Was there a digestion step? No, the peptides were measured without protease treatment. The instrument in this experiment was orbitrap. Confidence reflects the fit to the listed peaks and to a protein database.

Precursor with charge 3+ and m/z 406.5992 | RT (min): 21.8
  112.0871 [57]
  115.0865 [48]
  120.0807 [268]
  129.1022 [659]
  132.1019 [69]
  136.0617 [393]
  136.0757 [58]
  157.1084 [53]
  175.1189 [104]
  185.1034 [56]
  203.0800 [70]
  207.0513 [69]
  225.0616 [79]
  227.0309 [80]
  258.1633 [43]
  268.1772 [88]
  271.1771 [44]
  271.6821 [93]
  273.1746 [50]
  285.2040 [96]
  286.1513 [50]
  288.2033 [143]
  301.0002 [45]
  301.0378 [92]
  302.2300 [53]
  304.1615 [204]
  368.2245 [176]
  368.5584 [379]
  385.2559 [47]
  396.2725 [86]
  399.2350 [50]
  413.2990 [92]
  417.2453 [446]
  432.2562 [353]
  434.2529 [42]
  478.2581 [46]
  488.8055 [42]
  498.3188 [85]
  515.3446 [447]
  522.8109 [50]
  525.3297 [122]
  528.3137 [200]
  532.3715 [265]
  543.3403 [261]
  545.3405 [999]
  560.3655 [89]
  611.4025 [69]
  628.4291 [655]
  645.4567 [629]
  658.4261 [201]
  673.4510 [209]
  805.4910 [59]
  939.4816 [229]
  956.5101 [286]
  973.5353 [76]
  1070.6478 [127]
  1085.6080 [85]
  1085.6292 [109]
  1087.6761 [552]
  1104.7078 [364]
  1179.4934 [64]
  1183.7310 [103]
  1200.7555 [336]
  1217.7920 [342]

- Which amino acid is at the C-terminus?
  It is leucine or isoleucine (L/I).

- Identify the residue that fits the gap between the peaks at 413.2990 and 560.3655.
  The observed gap, 147.0665, agrees with the residue mass of phenylalanine (F), 147.0684.

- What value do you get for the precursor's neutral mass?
  1216.776 Da, the result of (m/z minus 1.00728) times 3.

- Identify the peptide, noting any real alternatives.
  KRKFLKERL (99%)

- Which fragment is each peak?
  132.1019 is y_1, 288.2033 is y_2, 417.2453 is y_3, 545.3405 is y_4, 273.1746 is y_4(2+), 658.4261 is y_5, 805.4910 is y_6, 285.2040 is b_2, 413.2990 is b_3, 560.3655 is b_4, 673.4510 is b_5, 271.1771 is y_2-17, 399.2350 is y_3-18, 528.3137 is y_4-17, 268.1772 is b_2-17, 396.2725 is b_3-17, 543.3403 is b_4-17, 271.6821 is b_4-18(2+), 532.3715 is a_4, 645.4567 is a_5, 1217.7920 is prec, 112.0871 is R-17 immonium, 120.0807 is F immonium